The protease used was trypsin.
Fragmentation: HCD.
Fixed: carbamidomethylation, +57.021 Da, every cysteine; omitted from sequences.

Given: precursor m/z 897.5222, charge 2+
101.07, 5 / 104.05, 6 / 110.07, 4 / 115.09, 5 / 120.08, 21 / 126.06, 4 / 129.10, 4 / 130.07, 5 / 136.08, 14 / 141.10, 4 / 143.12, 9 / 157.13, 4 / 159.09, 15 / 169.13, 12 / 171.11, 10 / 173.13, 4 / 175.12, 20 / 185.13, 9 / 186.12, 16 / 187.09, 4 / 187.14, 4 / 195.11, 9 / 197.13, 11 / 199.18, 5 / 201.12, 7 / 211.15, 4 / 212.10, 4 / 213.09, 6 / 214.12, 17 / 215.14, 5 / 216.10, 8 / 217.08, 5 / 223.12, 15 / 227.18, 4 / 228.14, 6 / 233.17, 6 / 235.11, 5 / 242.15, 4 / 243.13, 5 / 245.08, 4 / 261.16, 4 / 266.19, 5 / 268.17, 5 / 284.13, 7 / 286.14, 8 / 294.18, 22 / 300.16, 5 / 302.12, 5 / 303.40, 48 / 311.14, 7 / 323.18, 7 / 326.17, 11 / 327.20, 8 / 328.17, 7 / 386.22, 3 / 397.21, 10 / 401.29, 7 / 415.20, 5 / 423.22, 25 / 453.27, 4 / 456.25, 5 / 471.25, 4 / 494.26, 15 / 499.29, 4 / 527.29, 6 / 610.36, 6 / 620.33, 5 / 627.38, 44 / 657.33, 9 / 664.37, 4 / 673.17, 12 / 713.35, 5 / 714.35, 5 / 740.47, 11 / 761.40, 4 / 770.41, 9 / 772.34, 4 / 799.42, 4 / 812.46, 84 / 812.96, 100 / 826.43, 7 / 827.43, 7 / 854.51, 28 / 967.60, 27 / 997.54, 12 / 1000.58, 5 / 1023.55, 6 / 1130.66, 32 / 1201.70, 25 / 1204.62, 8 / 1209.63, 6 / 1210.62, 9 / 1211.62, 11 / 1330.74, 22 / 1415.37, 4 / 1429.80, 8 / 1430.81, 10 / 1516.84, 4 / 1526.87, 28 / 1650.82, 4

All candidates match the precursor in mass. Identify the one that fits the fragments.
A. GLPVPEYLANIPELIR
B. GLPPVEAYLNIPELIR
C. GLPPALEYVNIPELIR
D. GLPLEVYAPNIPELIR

It's B: GLPPVEAYLNIPELIR.

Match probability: 0.90
Ions assigned:
mz,ion
175.12,y1
401.29,y3
627.38,y5
740.47,y6
854.51,y7
967.60,y8
1130.66,y9
1201.70,y10
1330.74,y11
1429.80,y12
1526.87,y13
812.46,y14++
171.11,b2
268.17,b3
664.37,b7
827.43,b8
610.36,y5-NH3
143.12,a2
294.18,int PPV
300.16,int VEA
326.17,int PVE
397.21,int PVEA
423.22,int PPVE
453.27,int IPEL
494.26,int PPVEA
657.33,int PPVEAY
136.08,Y immonium
812.96,y14++ M+1
1430.81,y12 M+1